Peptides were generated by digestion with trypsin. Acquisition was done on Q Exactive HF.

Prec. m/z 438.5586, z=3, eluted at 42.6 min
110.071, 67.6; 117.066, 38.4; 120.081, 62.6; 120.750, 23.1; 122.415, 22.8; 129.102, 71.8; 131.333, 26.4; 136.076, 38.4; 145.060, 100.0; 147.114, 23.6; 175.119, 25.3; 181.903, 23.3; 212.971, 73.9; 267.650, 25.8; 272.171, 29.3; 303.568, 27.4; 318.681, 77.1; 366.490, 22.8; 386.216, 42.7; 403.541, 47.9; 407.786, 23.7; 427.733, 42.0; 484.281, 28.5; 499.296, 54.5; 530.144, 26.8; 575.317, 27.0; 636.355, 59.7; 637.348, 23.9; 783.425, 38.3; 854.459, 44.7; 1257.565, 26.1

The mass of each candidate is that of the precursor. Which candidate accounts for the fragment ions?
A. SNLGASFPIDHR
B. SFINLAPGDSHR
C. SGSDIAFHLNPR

C (SGSDIAFHLNPR). Totals of matched b and y ions: 2 for A, 2 for B and 11 for C.

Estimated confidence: very high
Labelled peaks:
- 175.119: y1
- 272.171: y2
- 386.216: y3
- 499.296: y4
- 636.355: y5
- 318.681: y5++
- 783.425: y6
- 854.459: y7
- 427.733: y7++
- 484.281: y8++
- 145.060: b2
- 117.066: a2
- 110.071: imm(H)
- 120.081: imm(F)